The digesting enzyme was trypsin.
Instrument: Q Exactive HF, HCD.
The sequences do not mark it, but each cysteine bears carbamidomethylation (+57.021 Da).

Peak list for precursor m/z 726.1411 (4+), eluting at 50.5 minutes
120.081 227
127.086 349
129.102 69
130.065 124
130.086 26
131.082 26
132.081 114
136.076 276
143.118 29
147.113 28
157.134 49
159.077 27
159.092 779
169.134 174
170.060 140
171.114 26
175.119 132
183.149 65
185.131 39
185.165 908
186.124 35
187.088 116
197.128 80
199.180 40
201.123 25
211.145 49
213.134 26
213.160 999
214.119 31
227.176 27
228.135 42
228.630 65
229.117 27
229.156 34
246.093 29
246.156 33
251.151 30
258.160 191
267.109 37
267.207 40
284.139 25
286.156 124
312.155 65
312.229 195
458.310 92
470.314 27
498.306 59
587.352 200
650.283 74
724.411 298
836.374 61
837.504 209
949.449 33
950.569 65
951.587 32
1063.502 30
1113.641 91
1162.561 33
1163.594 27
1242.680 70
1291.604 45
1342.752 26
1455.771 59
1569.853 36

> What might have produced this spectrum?
#1 VLVWPVDNSHWLNVEYILHELVAR (firm)

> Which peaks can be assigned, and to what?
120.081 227 none
127.086 349 none
129.102 69 none
130.065 124 none
130.086 26 none
131.082 26 none
132.081 114 none
136.076 276 Imm-Y
143.118 29 int. VA-CO
147.113 28 none
157.134 49 none
159.077 27 none
159.092 779 Imm-W
169.134 174 int. PV-CO
170.060 140 none
171.114 26 int. VA
175.119 132 y1
183.149 65 none
185.131 39 none
185.165 908 a2
186.124 35 int. NV-CO
187.088 116 none
197.128 80 int. PV
199.180 40 int. IL-CO
201.123 25 int. VE-CO
211.145 49 none
213.134 26 none
213.160 999 b2
214.119 31 int. NV
227.176 27 int. IL
228.135 42 int. LN
228.630 65 none
229.117 27 int. VE
229.156 34 none
246.093 29 none
246.156 33 y2
251.151 30 int. LH
258.160 191 int. VW-CO
267.109 37 int. HE
267.207 40 none
284.139 25 int. WP
286.156 124 int. VW
312.155 65 int. PVD
312.229 195 b3
458.310 92 y4
470.314 27 a4
498.306 59 b4
587.352 200 y5
650.283 74 none
724.411 298 y6
836.374 61 none
837.504 209 y7
949.449 33 none
950.569 65 y8
951.587 32 none
1063.502 30 none
1113.641 91 y9
1162.561 33 none
1163.594 27 none
1242.680 70 y10
1291.604 45 none
1342.752 26 none
1455.771 59 none
1569.853 36 none